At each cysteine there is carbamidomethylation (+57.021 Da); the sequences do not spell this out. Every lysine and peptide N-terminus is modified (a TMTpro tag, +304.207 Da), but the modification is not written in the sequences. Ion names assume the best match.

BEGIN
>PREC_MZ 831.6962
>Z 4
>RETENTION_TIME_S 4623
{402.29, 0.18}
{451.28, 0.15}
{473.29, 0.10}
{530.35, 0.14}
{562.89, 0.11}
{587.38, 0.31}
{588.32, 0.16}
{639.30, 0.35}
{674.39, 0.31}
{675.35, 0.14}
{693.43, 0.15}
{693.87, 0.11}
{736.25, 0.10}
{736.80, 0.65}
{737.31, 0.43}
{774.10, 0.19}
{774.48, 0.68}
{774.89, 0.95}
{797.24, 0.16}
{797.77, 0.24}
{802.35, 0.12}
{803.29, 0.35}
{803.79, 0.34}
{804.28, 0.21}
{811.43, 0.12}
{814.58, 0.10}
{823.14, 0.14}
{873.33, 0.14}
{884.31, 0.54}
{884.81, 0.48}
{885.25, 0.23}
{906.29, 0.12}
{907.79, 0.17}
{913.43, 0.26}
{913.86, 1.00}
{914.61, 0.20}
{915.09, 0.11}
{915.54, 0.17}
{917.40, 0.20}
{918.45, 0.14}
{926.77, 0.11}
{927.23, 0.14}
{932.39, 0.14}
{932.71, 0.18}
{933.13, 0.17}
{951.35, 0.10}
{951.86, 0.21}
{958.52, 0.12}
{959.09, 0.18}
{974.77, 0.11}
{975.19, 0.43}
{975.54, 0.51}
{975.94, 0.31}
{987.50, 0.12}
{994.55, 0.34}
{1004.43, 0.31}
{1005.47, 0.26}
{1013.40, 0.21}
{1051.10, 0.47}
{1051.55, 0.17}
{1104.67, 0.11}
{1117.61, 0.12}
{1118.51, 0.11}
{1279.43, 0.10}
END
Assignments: y4 = 402.29 | y5 = 473.29 | y6 = 530.35 | y7 = 587.38 | y7 M+1 = 588.32 | y8 = 674.39 | y8 M+1 = 675.35 | b14+++ = 736.80 | b7++ = 737.31 | b15+++ = 774.48 | y9 = 802.35 | b16+++ = 803.29 | b18+++ = 884.31 | y10 = 917.40 | y10 M+1 = 918.45 | b20+++ = 932.39 | b21+++ = 951.35 | b22+++ = 975.19 | y11-NH3 = 987.50 | y11 = 1004.43 | y12 = 1117.61
Leading candidate: EEIHKDLLVTGAYEISDQSGGAGGLR (prob. 99%)
Formula: C132[13C]14H237N35[15N]4O48; From protein: Transmembrane emp24 domain-containing protein 10 (TMED10, P49755); Residues: 46-71; Stretches of unproven order: E1-L7, L8-E14, G23-R26

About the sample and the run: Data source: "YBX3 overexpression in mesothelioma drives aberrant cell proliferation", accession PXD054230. Species of origin: Homo sapiens. The sample: material: cultured cells; mixed conditions: mesothelioma patient-derived cell lines 7T, 8T, 13T and healthy primary control cells. Peptides were produced with trypsin as the protease. Fragmentation by CID; spectra measured on Orbitrap Fusion Lumos. Fragment tolerance: 0.5 m/z.